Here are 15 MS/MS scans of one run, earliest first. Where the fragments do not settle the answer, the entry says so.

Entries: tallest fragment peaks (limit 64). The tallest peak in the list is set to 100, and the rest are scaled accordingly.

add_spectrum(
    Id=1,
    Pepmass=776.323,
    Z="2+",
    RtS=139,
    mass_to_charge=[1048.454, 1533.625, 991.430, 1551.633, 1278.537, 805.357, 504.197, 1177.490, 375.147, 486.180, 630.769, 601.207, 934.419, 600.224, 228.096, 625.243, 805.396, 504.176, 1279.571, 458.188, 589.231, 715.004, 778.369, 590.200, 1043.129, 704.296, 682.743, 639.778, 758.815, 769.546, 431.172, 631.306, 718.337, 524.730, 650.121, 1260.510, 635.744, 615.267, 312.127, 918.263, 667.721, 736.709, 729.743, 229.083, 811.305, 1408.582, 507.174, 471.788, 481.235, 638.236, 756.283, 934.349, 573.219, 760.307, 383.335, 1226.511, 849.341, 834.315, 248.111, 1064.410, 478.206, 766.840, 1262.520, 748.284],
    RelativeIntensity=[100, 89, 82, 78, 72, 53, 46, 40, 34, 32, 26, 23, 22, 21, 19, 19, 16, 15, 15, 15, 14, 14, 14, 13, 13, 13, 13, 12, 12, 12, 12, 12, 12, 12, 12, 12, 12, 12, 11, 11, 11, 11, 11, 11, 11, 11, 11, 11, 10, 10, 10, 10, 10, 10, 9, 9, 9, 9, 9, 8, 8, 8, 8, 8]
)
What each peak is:
ion	m/z
y6	631.306
y7	718.337
y8	805.357
y9	934.419
y10	991.430
y11	1048.454
y11^2	524.730
y12	1177.490
y13	1278.537
y13^2	639.778
y14^2	704.296
b3	375.147
b4	504.197
b8	834.315
y13-H2O	1260.510
y13-H2O^2	630.769
b4-H2O	486.180
b6-H2O	600.224
precursor	1551.633
Proposed peptide: (cam)-SETEGGESSDSQGPK
Match probability: 0.80
Other contenders: SE(cam)TEGGESSDSQGPK [0.05]
The doubt is over which residue is modified.

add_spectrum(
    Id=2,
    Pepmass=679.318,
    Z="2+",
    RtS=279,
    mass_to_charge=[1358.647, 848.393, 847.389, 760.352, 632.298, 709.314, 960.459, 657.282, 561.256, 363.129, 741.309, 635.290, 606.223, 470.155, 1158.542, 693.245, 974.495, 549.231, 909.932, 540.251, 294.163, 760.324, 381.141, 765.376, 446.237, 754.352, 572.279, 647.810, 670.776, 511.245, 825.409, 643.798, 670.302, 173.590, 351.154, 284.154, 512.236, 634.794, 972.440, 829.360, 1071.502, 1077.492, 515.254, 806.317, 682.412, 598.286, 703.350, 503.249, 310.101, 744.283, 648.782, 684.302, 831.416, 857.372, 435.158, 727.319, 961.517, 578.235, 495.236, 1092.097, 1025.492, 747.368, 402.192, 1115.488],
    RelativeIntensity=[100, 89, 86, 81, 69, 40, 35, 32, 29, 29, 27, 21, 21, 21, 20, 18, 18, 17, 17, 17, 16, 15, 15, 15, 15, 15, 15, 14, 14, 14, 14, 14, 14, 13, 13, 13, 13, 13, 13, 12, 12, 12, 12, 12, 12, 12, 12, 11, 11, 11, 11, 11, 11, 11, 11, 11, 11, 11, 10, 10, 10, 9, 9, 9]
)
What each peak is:
ion	m/z
y4	446.237
y5	561.256
y6	632.298
y7	703.350
y8	760.352
y9	847.389
y10	960.459
y11	1071.502
y12	1158.542
y13^2	643.798
b5	511.245
b6	598.286
y13-H2O^2	634.794
y13-NH3^2	635.290
b4-NH3	381.141
b8-NH3	709.314
precursor-H2O^2	670.302
y9 13C	848.393
Proposed peptide: AQSE(-h2o)LSGAADEAAR
Match probability: 0.75
Other contenders: AQS(-h2o)ELSGAADEAAR [0.15]
The doubt is over which residue is modified.

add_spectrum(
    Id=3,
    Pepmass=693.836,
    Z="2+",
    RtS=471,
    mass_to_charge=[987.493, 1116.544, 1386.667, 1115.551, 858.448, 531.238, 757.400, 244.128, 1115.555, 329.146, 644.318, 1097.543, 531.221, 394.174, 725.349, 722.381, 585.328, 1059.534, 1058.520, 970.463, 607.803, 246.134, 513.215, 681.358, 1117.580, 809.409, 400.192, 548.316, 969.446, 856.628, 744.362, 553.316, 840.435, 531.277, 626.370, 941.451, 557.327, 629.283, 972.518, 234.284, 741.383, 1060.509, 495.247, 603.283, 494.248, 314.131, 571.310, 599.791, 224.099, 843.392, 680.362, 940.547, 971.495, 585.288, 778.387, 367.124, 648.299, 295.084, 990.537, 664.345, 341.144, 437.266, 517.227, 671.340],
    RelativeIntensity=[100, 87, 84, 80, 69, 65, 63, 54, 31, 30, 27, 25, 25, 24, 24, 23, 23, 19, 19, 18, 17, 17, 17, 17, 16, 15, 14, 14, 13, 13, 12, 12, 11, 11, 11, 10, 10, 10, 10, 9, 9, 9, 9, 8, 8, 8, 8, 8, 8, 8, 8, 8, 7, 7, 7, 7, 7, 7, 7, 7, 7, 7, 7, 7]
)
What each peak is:
ion	m/z
y3	394.174
y4	531.238
y5	644.318
y6	757.400
y7	858.448
y8	987.493
y8^2	494.248
y9	1058.520
y10	1115.551
b3	329.146
y7-H2O	840.435
y8-NH3	970.463
y10-H2O	1097.543
b7-H2O	725.349
a2	244.128
precursor	1386.667
Proposed peptide: (cam)-DVGAETLLHSC(cam)K
Match probability: 0.65
Other contenders: D(cam)VGAETLLHSC(cam)K [0.05]
The doubt is over which residue is modified.

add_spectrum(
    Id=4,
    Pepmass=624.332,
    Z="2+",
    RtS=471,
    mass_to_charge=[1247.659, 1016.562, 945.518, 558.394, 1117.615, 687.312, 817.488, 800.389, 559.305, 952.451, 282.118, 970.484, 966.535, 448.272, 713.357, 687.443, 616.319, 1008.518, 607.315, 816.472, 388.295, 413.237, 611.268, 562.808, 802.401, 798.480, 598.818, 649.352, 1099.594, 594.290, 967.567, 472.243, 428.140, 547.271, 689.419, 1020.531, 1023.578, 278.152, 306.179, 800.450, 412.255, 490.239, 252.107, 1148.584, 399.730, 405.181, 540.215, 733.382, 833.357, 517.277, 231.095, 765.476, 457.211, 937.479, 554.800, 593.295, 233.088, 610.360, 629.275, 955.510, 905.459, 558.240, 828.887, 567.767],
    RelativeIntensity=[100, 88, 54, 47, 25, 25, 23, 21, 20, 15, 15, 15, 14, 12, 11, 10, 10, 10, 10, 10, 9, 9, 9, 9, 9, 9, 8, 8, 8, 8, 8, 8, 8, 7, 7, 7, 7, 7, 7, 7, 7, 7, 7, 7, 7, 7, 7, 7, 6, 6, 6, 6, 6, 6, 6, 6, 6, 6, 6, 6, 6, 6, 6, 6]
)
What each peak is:
ion	m/z
y4	448.272
y8	966.535
b2	282.118
b5	687.312
b6	800.389
precursor	1247.659
Proposed peptide: SH(cam)LEYLSTLK
Match probability: 0.20
Other contenders: (cam)-SHLEYLSTLK [0.10]
The doubt is over which residue is modified.

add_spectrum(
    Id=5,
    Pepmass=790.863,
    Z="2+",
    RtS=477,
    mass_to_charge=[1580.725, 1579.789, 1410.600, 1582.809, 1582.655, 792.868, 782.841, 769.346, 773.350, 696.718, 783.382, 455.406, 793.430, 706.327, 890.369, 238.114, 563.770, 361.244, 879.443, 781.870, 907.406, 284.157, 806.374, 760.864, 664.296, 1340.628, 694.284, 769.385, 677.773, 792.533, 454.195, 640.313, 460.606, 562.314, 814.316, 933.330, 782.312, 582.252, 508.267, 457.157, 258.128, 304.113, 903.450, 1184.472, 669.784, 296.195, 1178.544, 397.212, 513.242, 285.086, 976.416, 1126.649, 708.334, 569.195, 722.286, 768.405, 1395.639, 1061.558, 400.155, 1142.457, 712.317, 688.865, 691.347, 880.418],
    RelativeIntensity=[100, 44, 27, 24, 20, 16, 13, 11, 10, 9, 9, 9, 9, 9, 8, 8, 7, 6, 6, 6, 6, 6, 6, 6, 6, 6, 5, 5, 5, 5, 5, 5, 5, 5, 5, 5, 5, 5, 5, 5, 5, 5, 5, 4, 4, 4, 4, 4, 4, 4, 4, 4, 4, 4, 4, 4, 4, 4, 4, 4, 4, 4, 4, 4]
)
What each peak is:
ion	m/z
y5	691.347
y6	806.374
y7	907.406
y11	1410.600
b3	397.212
precursor-H2O^2	781.870
precursor	1580.725
Proposed peptide: (cam)-LPENYTDETWQK
Match probability: 0.35
Other contenders: nothing close

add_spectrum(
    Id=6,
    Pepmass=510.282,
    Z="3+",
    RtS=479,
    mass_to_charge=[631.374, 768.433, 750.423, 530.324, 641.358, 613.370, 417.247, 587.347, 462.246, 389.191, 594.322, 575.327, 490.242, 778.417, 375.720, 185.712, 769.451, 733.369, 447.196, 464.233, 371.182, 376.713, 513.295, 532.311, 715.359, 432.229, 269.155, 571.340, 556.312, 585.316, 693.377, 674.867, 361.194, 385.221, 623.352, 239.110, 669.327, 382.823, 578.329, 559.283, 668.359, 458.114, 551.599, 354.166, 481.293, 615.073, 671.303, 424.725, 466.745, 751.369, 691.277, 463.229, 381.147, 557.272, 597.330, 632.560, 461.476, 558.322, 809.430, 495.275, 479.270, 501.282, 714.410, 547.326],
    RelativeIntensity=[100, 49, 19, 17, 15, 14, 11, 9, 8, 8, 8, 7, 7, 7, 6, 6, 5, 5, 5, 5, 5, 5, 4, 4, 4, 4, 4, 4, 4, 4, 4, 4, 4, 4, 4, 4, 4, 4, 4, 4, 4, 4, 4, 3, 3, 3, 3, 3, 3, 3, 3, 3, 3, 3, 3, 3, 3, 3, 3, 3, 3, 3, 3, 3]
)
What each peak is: nothing assigned
Proposed peptide: not identified

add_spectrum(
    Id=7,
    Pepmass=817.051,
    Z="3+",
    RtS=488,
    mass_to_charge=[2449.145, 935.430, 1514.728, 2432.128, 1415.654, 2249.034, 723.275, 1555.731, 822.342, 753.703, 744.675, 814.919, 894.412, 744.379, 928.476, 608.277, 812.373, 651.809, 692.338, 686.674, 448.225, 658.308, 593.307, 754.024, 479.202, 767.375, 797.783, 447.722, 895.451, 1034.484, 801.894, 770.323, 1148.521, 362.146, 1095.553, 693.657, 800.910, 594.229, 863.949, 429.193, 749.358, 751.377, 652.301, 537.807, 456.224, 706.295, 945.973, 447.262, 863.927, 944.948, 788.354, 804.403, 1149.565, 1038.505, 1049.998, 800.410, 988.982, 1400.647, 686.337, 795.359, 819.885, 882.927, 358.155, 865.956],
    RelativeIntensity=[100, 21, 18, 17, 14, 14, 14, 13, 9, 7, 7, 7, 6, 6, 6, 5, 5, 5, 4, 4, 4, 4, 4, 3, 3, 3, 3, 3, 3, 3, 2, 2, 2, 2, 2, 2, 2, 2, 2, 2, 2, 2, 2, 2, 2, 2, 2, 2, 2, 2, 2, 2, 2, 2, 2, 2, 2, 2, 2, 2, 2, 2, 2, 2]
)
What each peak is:
ion	m/z
y4	479.202
y5	594.229
y6	723.275
y6^2	362.146
y7	822.342
y8	935.430
y9	1034.484
y10	1148.521
y13	1555.731
y19	2249.034
b8^2	447.722
b12	1415.654
b13	1514.728
b15^2	863.949
b16^2	928.476
b13-NH3^2	749.358
precursor	2449.145
Proposed peptide: SLPHGHHQPFYNVLVEDGSC(cam)R
Match probability: 0.90
Other contenders: nothing close
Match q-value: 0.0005

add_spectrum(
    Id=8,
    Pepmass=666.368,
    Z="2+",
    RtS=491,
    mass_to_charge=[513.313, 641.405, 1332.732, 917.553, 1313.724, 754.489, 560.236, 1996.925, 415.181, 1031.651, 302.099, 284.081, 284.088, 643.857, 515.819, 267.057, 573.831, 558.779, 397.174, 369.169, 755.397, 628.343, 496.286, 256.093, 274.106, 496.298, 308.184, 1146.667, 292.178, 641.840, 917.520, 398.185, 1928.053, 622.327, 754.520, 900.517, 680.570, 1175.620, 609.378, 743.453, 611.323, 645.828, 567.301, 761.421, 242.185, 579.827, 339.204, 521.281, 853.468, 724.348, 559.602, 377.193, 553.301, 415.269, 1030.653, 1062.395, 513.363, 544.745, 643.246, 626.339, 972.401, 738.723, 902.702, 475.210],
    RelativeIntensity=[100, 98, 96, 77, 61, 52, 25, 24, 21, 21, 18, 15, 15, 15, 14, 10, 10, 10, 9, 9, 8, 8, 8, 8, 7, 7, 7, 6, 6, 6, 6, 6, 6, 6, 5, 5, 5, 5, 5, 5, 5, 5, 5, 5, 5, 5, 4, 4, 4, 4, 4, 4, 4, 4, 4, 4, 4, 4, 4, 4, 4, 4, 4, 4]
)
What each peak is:
ion	m/z
y4	513.313
y5	641.405
y6	754.489
y7	917.553
y8^2	515.819
b2	302.099
b3	415.181
y4-NH3	496.286
y7-NH3	900.517
b2-H2O	284.088
b3-H2O	397.174
b4-H2O	560.236
a2	274.106
int(LK)	242.185
int(PIQ)	339.204
Proposed peptide: ED(cam)LYLKPIQR
Match probability: 0.40
Other contenders: E(cam)DLYLKPIQR [0.30]
The doubt is over which residue is modified.

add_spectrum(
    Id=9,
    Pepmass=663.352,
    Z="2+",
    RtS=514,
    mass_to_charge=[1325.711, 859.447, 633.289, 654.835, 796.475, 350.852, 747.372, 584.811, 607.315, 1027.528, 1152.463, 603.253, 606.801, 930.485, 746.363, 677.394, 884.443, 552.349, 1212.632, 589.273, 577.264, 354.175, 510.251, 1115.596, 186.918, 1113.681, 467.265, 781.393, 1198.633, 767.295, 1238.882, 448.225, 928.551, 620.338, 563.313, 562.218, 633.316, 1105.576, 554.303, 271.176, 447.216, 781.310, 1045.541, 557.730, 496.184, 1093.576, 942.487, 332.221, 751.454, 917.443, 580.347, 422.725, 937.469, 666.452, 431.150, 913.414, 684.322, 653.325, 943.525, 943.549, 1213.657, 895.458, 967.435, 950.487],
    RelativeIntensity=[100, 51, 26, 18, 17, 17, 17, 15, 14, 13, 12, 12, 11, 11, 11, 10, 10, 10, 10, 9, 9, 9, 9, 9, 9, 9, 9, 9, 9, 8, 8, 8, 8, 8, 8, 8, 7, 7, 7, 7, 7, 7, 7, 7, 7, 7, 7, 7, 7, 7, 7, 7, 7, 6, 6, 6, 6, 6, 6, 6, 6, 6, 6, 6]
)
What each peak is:
ion	m/z
y3	447.216
y5	633.289
y6	746.363
y7	859.447
y8	930.485
y11	1212.632
b5	467.265
b6	580.347
b6-NH3	563.313
a6	552.349
precursor-NH3^2	654.835
precursor	1325.711
int(PANA)	354.175
Proposed peptide: LPANALLGEE(cam)NK
Match probability: 0.60
Other contenders: LPANALLGE(cam)ENK [0.10]
The doubt is over which residue is modified.

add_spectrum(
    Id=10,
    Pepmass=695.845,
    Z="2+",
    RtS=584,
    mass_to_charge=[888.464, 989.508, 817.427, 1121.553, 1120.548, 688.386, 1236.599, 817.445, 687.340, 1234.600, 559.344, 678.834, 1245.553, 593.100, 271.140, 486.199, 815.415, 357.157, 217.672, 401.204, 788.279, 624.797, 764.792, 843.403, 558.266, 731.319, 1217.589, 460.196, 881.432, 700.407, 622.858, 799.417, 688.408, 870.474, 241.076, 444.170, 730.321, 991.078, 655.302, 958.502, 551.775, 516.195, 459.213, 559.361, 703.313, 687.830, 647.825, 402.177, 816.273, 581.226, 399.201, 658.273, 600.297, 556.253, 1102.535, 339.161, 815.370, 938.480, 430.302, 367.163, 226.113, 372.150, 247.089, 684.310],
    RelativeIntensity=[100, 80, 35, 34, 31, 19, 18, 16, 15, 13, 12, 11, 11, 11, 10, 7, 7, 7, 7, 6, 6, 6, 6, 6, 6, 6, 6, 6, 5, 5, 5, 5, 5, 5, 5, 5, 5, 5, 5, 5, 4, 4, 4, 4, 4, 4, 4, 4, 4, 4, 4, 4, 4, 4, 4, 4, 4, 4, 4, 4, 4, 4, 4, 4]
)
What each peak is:
ion	m/z
y4	430.302
y5	559.344
y6	688.386
y7	817.427
y8	888.464
y9	989.508
y10	1120.548
y11	1234.600
b2	271.140
b3	402.177
b6	703.313
y7-H2O	799.417
y10-H2O	1102.535
y10-H2O^2	551.775
b4-NH3	486.199
b5-H2O	556.253
precursor-NH3^2	687.340
y10 13C	1121.553
Proposed peptide: (cam)-VNMTAEEEGLLK
Match probability: 0.85
Other contenders: nothing close
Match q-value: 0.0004

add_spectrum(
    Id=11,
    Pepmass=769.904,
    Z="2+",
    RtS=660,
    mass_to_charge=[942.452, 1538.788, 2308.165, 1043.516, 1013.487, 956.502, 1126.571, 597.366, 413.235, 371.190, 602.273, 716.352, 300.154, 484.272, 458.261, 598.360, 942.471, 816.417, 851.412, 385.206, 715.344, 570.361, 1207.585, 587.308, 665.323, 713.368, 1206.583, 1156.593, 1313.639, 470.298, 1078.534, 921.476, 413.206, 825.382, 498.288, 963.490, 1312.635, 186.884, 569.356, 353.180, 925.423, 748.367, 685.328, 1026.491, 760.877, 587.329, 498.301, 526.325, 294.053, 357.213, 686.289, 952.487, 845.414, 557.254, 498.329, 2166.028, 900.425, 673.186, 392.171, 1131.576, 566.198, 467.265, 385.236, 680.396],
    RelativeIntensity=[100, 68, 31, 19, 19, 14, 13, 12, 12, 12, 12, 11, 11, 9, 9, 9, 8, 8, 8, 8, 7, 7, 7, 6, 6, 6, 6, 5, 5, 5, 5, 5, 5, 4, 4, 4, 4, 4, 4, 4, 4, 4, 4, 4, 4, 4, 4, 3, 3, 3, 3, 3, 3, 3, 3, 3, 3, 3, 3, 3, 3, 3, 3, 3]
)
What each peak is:
ion	m/z
y5	587.308
y6	716.352
y7	845.414
y8	942.452
y9	1013.487
y10	1126.571
y12	1312.635
y13^2	713.368
b4	413.235
b5	526.325
b6	597.366
b9	952.487
y8-NH3	925.423
a5	498.329
int(IGE)	300.154
int(GELA)	371.190
y12 13C	1313.639
Proposed peptide: LIGELAPEEPSLDR
Match probability: 0.99
Other contenders: nothing close
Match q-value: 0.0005

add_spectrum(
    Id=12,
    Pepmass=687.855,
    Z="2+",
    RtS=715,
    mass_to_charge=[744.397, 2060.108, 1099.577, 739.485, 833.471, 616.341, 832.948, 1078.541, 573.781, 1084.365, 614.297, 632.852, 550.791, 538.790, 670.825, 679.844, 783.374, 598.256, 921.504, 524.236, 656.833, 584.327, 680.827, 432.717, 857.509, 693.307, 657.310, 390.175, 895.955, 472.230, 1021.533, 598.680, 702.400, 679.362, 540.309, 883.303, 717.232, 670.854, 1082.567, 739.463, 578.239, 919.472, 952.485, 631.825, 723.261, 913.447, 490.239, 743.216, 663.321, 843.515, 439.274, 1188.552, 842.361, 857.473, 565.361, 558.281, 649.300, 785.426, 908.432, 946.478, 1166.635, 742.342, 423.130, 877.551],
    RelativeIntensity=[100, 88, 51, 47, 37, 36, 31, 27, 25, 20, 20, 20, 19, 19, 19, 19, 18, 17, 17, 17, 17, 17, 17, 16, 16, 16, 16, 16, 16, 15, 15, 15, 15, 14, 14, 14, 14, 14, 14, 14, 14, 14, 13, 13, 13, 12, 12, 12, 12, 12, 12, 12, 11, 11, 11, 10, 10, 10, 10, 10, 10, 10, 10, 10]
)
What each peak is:
ion	m/z
y5	616.341
y6	744.397
y7	857.473
y9	1099.577
b3	390.175
y9-NH3	1082.567
b5-NH3	614.297
b6-NH3	742.342
Proposed peptide: FQNQLQDVNLR
Match probability: 0.99
Other contenders: nothing close
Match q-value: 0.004

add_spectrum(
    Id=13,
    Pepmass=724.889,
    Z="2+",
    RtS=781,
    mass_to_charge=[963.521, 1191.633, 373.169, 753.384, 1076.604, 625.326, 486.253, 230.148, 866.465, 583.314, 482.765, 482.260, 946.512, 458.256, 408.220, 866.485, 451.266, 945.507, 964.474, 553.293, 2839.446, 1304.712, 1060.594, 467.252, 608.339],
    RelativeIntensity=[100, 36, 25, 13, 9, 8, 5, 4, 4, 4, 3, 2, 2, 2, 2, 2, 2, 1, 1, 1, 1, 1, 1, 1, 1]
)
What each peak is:
ion	m/z
y3	451.266
y5	625.326
y6	753.384
y7	866.465
y8	963.521
y8^2	482.260
y9	1076.604
y10	1191.633
y11	1304.712
b3	373.169
b4	486.253
y8-H2O	945.507
a2	230.148
a4	458.256
Proposed peptide: (cam)-SIDLPIQSSLYR
Match probability: 0.85
Other contenders: nothing close
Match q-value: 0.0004

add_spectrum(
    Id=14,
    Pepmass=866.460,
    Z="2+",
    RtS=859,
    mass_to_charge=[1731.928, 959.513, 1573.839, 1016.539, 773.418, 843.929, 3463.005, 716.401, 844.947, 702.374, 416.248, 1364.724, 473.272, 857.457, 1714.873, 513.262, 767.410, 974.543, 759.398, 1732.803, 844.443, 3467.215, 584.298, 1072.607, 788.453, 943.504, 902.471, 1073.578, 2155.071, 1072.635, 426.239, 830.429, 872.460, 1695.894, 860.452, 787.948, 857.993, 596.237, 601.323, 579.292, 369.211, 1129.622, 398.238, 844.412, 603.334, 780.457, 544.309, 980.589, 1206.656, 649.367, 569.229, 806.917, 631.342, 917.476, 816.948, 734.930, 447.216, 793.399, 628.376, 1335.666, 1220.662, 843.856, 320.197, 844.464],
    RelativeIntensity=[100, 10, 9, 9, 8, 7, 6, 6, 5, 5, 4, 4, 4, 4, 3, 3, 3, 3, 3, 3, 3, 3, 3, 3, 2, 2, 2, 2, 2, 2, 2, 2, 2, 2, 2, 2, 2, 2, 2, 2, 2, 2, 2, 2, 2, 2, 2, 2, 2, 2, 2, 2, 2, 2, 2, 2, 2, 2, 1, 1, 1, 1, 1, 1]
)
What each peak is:
ion	m/z
y4	416.248
y5	544.309
y6	631.342
y7	702.374
y10	959.513
y11	1072.607
y16	1573.839
b3	369.211
b4	426.239
b5	513.262
b7	773.418
b8	830.429
b9	917.476
y4-H2O	398.238
y12-H2O^2	601.323
precursor-H2O^2	857.457
precursor	1731.928
Proposed peptide: (cam)-TPIGSFLGSLASQPATK
Match probability: 0.70
Other contenders: nothing close

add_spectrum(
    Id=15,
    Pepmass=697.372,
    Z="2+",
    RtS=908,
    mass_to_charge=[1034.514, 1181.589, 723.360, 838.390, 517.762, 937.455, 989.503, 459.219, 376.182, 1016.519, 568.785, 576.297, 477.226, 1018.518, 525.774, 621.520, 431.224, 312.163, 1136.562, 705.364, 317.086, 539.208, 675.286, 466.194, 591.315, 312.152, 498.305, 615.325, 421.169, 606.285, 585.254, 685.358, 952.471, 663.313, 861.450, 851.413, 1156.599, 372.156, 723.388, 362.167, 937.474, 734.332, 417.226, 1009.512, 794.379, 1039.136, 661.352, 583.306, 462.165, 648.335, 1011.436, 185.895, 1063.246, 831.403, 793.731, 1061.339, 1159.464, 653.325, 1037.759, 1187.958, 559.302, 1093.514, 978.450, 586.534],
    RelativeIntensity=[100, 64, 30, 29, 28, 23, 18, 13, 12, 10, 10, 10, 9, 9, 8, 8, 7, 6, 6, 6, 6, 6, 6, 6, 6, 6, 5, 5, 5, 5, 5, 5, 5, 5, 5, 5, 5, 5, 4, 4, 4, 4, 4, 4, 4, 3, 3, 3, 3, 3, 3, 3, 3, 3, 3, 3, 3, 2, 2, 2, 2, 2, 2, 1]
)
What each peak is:
ion	m/z
y3	376.182
y4	477.226
y5	576.297
y6	723.360
y7	838.390
y8	937.455
y9	1034.514
y9^2	517.762
y10	1181.589
y4-H2O	459.219
y6-H2O	705.364
y9-H2O	1016.519
int(PVD)	312.152
int(VDF)	362.167
Proposed peptide: IVFPVDFVTGD(cam)K
Match probability: 0.70
Other contenders: nothing close

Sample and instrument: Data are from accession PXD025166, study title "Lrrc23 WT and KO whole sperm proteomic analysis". This sample is of Mus musculus origin. Sample conditions: material: sperm; genotype: wild type; extract: urea lysate, trypsin digest. Protease for the digest: trypsin. Acquired on timsTOF Pro.